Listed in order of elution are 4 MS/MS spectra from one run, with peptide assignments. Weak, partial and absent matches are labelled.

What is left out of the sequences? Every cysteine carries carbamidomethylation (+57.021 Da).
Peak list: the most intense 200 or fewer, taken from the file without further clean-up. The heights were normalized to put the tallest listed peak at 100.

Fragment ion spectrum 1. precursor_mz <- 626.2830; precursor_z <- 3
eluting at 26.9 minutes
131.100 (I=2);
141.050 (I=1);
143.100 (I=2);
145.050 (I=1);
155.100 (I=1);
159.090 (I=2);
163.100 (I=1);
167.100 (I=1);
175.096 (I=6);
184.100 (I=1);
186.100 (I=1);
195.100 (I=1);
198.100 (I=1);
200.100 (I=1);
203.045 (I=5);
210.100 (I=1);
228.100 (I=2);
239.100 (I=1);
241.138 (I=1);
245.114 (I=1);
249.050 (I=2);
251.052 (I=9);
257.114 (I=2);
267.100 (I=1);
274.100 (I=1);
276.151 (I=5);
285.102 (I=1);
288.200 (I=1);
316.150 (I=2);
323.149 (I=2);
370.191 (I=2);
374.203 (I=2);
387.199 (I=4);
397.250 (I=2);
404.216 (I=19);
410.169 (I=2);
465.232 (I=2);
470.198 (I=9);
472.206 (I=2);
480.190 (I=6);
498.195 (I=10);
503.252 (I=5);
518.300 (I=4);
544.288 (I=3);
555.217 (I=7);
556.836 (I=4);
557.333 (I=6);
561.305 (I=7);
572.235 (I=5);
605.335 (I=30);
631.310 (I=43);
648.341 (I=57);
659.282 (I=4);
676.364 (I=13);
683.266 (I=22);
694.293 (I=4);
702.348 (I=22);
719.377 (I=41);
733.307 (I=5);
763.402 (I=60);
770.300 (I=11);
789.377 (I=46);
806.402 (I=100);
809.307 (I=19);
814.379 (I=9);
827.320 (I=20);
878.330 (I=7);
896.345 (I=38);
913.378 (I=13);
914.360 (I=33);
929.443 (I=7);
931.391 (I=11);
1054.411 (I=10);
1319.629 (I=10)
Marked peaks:
ion	m/z
b3	274.100
y3-18	387.199
a5	470.198
b5-18	480.190
b5	498.195
y4-17	544.288
b6	555.217
y4	561.305
y5-17	631.310
y5	648.341
b7	683.266
y6-17	702.348
y6	719.377
b8	770.300
y7-17	789.377
y7	806.402
b9-18	809.307
b9	827.320
b10-18	896.345
b10	914.360
Sequence: SDASHGQSGSRSASRETR with an M+1 precursor (0.70); or SDASHGQ(deam)SGSRSASRETR (0.15)
Protein: Filaggrin (FLG, P20930); Position in protein: 3797-3814

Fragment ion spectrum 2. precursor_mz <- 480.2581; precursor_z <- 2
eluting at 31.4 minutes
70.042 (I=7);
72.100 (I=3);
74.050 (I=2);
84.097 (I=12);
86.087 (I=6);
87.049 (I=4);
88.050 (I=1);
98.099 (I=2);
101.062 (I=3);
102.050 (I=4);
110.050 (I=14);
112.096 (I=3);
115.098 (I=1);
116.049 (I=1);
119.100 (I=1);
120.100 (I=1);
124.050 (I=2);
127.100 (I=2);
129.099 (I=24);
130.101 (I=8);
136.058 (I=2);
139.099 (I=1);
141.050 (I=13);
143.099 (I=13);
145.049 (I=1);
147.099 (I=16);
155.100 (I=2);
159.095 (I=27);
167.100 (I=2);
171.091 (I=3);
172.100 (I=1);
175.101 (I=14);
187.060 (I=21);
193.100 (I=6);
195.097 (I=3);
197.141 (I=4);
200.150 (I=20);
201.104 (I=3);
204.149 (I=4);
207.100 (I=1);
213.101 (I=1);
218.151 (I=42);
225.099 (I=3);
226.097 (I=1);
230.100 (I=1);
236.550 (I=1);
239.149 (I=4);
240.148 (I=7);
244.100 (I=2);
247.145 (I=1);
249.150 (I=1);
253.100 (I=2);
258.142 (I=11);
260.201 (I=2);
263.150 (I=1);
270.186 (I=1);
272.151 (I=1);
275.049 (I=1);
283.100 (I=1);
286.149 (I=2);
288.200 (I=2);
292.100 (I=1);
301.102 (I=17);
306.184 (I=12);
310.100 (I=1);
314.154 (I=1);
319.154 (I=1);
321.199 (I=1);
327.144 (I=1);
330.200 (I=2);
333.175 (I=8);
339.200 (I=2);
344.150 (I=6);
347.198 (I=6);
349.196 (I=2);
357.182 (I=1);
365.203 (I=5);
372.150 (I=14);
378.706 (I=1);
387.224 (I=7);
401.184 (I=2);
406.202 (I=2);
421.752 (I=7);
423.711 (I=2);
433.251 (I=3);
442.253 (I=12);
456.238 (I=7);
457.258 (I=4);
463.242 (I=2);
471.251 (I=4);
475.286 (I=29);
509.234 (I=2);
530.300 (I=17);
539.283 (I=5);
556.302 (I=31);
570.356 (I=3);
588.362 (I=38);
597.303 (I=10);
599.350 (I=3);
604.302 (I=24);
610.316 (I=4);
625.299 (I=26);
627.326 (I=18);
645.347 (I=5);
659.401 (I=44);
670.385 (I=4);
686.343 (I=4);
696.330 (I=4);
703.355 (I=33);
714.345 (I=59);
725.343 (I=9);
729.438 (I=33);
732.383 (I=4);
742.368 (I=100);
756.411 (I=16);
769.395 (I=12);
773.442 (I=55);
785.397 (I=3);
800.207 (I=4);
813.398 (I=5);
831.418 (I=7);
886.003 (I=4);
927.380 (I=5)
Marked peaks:
ion	m/z
y2	218.151
b3-18	283.100
y6-18^2+	321.199
y6^2+	330.200
y3	333.175
a4	344.150
b4	372.150
y7-17^2+	378.706
y7^2+	387.224
precursor-18^2+	471.251
y4	475.286
y5-18	570.356
y5	588.362
b6-17	610.316
y6	659.401
b7-17	725.343
b7	742.368
y7-17	756.411
y7	773.442
b8	813.398
Sequence: GENALK(me)DAK (0.90)
Molecular formula: C40H70N12O15; Protein: Keratin, type II cytoskeletal 1 (KRT1, P04264); Position in protein: 433-441

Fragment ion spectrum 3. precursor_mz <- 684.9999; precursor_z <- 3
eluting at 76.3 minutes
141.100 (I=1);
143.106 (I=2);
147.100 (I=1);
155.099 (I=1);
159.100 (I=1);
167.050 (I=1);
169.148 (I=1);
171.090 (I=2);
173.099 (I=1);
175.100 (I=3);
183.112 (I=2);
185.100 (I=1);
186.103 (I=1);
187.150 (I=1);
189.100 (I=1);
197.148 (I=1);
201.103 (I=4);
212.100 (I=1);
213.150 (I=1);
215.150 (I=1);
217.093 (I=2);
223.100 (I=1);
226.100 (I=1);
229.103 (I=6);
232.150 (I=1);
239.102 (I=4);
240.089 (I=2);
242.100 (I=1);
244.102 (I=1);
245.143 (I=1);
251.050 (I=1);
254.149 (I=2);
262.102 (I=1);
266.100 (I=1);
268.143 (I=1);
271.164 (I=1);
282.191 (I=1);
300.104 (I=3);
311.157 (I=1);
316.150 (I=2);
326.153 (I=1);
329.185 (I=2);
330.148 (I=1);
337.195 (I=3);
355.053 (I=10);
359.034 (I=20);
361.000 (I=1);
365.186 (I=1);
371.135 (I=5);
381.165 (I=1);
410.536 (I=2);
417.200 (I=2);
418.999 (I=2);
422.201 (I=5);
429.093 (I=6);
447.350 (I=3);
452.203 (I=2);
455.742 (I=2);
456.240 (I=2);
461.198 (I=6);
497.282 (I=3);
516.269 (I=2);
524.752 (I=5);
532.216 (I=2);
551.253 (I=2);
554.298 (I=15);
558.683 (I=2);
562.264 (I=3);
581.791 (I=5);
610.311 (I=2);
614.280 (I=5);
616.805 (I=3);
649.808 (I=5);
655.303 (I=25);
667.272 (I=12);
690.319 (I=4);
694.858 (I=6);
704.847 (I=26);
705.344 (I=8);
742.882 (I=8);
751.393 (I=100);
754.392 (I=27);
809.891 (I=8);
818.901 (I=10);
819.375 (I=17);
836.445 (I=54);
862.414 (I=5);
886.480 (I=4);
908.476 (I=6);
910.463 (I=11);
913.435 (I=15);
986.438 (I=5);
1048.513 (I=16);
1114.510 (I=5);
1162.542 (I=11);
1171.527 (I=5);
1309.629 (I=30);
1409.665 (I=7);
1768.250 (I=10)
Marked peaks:
ion	m/z
y3-17^2+	201.103
internal SEV	316.150
b4	417.200
y9^2+	524.752
y5	562.264
y10^2+	581.791
y11^2+	655.303
y6	690.319
y12^2+	704.847
y12^2+ iso1	705.344
y13^2+	754.392
b15-17^2+	809.891
y14^2+	818.901
y7	819.375
y15^2+	862.414
y9	1048.513
y10	1162.542
y11	1309.629
Sequence: LDTSEVVFNSK(me)EQGSWGR (0.85); or another sequence or form (0.15)
Molecular formula: C89H137N25O31; Protein: Galectin-7 (LGALS7, P47929); Position in protein: 55-72

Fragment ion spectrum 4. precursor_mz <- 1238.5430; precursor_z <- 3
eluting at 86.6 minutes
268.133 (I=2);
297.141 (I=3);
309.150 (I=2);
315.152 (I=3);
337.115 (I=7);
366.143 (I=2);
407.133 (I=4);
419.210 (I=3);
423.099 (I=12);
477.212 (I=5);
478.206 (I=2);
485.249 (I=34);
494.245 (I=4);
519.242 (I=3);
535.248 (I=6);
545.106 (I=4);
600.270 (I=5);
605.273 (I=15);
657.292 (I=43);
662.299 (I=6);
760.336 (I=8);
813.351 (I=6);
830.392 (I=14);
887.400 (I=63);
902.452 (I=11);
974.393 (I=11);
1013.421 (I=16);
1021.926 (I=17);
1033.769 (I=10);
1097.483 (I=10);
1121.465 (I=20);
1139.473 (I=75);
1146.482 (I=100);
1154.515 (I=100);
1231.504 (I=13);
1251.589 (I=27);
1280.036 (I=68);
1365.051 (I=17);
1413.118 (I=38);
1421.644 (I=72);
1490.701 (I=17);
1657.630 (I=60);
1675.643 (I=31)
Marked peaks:
ion	m/z
internal GPPG	309.150
b5	477.212
y3	485.249
internal PP(ox)GPP(ox)G	535.248
y4	600.270
b6	605.273
y5	657.292
b7	662.299
b9-17	813.351
b9	830.392
b10	887.400
y8-18	974.393
y19^2+	1013.421
b12	1097.483
y9-18	1121.465
y9	1139.473
b13	1154.515
b14	1251.589
b16	1421.644
y15-18	1657.630
y15	1675.643
Sequence: GPQGHQGPAGPP(ox)GPP(ox)GP(ox)PGPPGVSGGGYDFGYDGDFYR (0.20); or GPQGHQGPAGP(ox)PGPP(ox)GPP(ox)GPPGVSGGGYDFGYDGDFYR (0.20); or another sequence or form (0.60)

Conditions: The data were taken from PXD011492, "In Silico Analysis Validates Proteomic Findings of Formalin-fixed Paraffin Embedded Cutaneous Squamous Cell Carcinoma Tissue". Species: Homo sapiens. Sample details: material: skin tissue, formalin-fixed paraffin-embedded, laser-capture microdissected; clinical group: normal skin. The proteins underwent trypsin digestion. The spectra were recorded on LTQ Orbitrap.